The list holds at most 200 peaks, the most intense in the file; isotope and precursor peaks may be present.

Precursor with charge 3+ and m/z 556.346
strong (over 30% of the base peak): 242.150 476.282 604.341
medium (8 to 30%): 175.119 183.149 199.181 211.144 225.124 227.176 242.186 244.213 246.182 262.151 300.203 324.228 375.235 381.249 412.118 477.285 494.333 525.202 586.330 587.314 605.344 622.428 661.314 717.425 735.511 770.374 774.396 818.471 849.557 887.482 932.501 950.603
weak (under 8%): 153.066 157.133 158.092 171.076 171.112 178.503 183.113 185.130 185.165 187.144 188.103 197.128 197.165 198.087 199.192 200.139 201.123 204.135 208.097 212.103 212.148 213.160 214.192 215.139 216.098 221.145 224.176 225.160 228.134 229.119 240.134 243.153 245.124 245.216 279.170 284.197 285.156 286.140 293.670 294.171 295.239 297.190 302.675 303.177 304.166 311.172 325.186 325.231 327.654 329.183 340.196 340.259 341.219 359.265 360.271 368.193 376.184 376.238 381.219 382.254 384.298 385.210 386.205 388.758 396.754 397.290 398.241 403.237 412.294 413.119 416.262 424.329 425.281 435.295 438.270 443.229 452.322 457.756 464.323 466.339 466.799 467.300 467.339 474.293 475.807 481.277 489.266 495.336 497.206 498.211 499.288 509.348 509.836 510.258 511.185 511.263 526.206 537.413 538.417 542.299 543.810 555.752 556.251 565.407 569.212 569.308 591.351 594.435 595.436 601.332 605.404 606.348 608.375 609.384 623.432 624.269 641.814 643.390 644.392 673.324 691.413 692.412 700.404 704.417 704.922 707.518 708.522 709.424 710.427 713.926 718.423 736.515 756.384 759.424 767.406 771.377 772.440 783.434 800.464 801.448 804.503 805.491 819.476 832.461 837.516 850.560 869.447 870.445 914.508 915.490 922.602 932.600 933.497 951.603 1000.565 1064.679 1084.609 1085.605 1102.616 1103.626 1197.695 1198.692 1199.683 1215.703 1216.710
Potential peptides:
1) KIPIIGINTLQTISR (99%)
Molecular formula: C75H135N21O21
From protein: Glycosyltransferase, putative (EHI_085980, C4M353)
Position in protein: 858-872
Neutral mass: 1666.016 Da
Identified fragments: 175.12 is y1 +R | 262.15 is y2 +S | 375.24 is y3 +I | 476.28 is y4 +T | 604.34 is y5 +Q | 302.68 is y5++ | 717.43 is y6 +L | 818.47 is y7 +T | 1102.62 is y10 +GIN | 1215.70 is y11 +I | 242.19 is b2 +KI | 452.32 is b4 +PI | 565.41 is b5 +I | 622.43 is b6 +G | 735.51 is b7 +I | 849.56 is b8 +N | 425.28 is b8++ | 950.60 is b9 +T | 475.81 is b9++ | 158.09 is y1-NH3 | 245.12 is y2-NH3 | 586.33 is y5-H2O | 587.31 is y5-NH3 | 293.67 is y5-H2O++ | 700.40 is y6-NH3 | 800.46 is y7-H2O | 801.45 is y7-NH3 | 914.51 is y8-H2O | 915.49 is y8-NH3 | 457.76 is y8-H2O++ | 1084.61 is y10-H2O | 1197.70 is y11-H2O | 704.42 is y13-H2O++ | 224.18 is b2-H2O | 225.16 is b2-NH3 | 435.30 is b4-NH3 | 605.40 is b6-NH3 | 932.60 is b9-H2O | 466.80 is b9-H2O++ | 214.19 is a2 | 424.33 is a4 | 537.41 is a5 | 594.44 is a6 | 707.52 is a7 | 922.60 is a9 | 171.11 is internal IG | 183.11 is internal IS-H2O | 183.15 is internal IP-CO | 187.14 is internal TL-CO | 188.10 is internal NT-CO | 197.13 is internal TL-H2O | 198.09 is internal NT-H2O | 200.14 is internal IN-CO | 201.12 is internal IS | 211.14 is internal IP | 215.14 is internal TL | 216.10 is internal NT | 228.13 is internal IN | 242.15 is internal LQ | 284.20 is internal IIG | 285.16 is internal GIN | 311.17 is internal INT-H2O | 324.23 is internal IPI | 329.18 is internal INT | 381.25 is internal PIIG | 386.21 is internal GINT | 398.24 is internal IGIN | 494.33 is internal PIIGI | 608.38 is internal PIIGIN | 212.15 is internal IP M+1 | 243.15 is internal LQ M+1 | 294.17 is y5-H2O++ M+1 | 303.18 is y5++ M+1 | 325.23 is internal IPI M+1 | 376.24 is y3 M+1 | 382.25 is internal PIIG M+1 | 467.30 is b9-H2O++ M+1 | 477.29 is y4 M+1 | 495.34 is internal PIIGI M+1 | 538.42 is a5 M+1 | 595.44 is a6 M+1 | 605.34 is y5 M+1 | 606.35 is y5 M+2 | 609.38 is internal PIIGIN M+1 | 623.43 is b6 M+1 | 704.92 is y13-H2O++ M+1 | 708.52 is a7 M+1 | 718.42 is y6 M+1 | 736.52 is b7 M+1 | 819.48 is y7 M+1 | 850.56 is b8 M+1 | 951.60 is b9 M+1 | 1085.61 is y10-H2O M+1 | 1103.63 is y10 M+1 | 1198.69 is y11-H2O M+1 | 1216.71 is y11 M+1
Apparently also in the isolation window: LLLIGDIGDGK, 2+, precursor 557.33. Ions: 204.14 is y2 | 227.18 is b2 | 340.26 is b3 | 376.18 is y4 | 489.27 is y5 | 661.31 is y7 | 774.40 is y8 | 887.48 is y9 | 1000.57 is y10

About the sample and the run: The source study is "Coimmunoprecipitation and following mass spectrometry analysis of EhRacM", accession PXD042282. The sample comes from Entamoeba histolytica HM-1:IMSS. Sample details: strain: HM-1:IMSS; material: trophozoites; genotype: empty vector (pEhEx-HA mock); treatment: DSP crosslinking; medium: BIS medium; extract: anti-HA co-immunoprecipitation eluate. Protein digestion was performed with trypsin. Source instrument: Orbitrap Fusion Lumos.